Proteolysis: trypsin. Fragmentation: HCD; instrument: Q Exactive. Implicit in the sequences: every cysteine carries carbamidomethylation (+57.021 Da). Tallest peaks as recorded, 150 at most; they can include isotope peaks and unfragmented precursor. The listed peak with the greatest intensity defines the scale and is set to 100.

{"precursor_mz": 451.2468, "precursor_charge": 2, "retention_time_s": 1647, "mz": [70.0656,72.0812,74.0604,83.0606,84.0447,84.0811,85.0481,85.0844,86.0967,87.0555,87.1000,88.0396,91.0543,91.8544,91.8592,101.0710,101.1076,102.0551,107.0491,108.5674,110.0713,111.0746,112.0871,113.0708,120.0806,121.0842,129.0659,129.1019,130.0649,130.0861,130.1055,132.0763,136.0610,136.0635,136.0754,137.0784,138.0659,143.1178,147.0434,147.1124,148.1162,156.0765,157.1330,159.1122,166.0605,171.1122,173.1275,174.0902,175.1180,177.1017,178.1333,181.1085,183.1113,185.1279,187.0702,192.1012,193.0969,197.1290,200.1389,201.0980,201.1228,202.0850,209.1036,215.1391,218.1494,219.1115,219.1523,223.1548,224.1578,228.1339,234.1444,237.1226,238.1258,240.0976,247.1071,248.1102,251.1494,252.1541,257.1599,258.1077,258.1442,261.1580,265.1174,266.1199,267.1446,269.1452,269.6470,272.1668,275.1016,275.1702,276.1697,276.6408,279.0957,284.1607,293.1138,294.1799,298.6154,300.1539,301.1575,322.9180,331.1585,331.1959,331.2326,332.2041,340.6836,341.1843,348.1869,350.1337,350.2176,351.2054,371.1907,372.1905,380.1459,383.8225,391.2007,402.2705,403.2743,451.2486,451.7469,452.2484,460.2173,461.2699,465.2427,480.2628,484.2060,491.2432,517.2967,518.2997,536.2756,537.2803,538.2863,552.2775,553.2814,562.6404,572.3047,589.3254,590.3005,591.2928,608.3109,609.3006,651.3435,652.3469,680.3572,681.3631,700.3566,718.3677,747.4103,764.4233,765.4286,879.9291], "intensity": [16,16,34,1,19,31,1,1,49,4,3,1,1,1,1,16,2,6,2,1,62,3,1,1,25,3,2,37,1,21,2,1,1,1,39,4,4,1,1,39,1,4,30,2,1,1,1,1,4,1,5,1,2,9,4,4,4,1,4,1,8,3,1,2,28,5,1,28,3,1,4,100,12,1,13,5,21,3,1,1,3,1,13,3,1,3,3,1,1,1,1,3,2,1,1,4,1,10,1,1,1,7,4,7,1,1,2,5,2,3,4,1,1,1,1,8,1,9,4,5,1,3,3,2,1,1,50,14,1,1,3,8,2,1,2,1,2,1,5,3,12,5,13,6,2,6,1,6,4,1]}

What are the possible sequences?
{"HLVSNGFK": "99%"}

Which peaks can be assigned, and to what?
147.11 → y1
294.18 → y2
351.21 → y3
465.24 → y4
552.28 → y5
276.64 → y5++
651.34 → y6
764.42 → y7
251.15 → b2
350.22 → b3
608.31 → b6
129.10 → y1-H2O
130.09 → y1-NH3
276.17 → y2-H2O
747.41 → y7-NH3
332.20 → b3-H2O
267.14 → b5-H2O++
590.30 → b6-H2O
591.29 → b6-NH3
223.15 → a2
451.25 → parent++
72.08 → immonium V
84.08 → immonium K-NH3
86.10 → immonium L/I
87.06 → immonium N
101.11 → immonium K
110.07 → immonium H
120.08 → immonium F
85.08 → immonium K-NH3 isotope
87.10 → immonium L/I isotope
111.07 → immonium H isotope
121.08 → immonium F isotope
130.11 → y1-H2O isotope
148.12 → y1 isotope
224.16 → a2 isotope
252.15 → b2 isotope
451.75 → parent++ isotope
553.28 → y5 isotope
652.35 → y6 isotope
765.43 → y7 isotope
Probable second peptide in the scan: AIEQLNSK (2+, m/z 451.75): b2 185.13, y2 234.14, y3 348.19, y4 461.27, y5 589.33, y6 718.37